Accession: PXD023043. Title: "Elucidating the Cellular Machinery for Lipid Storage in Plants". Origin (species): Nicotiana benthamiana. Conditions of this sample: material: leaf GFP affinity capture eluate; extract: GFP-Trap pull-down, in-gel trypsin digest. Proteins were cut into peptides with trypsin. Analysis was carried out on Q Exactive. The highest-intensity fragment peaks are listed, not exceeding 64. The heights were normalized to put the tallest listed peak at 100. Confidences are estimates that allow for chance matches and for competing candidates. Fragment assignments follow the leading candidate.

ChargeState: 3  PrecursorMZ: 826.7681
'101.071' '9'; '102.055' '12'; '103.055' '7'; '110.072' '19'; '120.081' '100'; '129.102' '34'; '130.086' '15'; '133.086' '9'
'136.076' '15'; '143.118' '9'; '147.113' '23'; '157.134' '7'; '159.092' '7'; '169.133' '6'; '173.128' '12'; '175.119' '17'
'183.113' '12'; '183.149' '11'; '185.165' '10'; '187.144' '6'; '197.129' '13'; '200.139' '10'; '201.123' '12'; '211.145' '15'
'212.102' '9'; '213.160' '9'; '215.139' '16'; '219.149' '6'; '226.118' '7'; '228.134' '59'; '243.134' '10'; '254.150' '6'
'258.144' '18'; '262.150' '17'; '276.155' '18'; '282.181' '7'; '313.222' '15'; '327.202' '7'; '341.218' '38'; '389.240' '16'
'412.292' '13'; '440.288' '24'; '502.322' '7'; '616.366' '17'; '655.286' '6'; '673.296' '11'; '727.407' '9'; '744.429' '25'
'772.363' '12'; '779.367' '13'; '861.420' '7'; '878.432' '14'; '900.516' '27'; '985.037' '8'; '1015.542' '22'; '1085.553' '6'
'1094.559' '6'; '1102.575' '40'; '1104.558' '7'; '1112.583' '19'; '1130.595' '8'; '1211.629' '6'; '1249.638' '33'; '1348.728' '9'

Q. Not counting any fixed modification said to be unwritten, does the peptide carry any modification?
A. Yes, oxidation on M9.

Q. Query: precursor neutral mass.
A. Neutral mass: 2477.282 Da; formula: (m/z − 1.00728) × 3.

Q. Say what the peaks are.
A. 147.113 [y1] | 276.155 [y2] | 389.240 [y3] | 502.322 [y4] | 616.366 [y5] | 744.429 [y6] | 900.516 [y8] | 1015.542 [y9] | 1102.575 [y10] | 1249.638 [y11] | 228.134 [b3] | 341.218 [b4] | 440.288 [b5] | 1130.595 [b13] | 129.102 [y1-H2O] | 130.086 [y1-NH3] | 258.144 [y2-H2O] | 1085.553 [y10-NH3] | 1112.583 [b13-H2O] | 101.071 [a2] | 200.139 [a3] | 313.222 [a4] | 412.292 [a5] | 173.128 [internal-TV-CO] | 183.113 [internal-TV-H2O] | 185.165 [internal-VL-CO] | 187.144 [internal-LT-CO] | 197.129 [internal-LT-H2O] | 201.123 [internal-TV] | 213.160 [internal-VL] | 215.139 [internal-LT] | 243.134 [internal-IE] | 102.055 [imm E] | 120.081 [imm F]

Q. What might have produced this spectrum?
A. AGVLVGTGM[+15.9949]GGLTVFSDGVQNLIEK [99%]

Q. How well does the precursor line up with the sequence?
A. The error is -0.4 ppm relative to the theoretical m/z of 826.7685.

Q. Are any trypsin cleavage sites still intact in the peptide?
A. It has none.

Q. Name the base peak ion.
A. For m/z 120.081, the assignment is imm F: the immonium ion of phenylalanine.

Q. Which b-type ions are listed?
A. b3, b4, b5 and b13.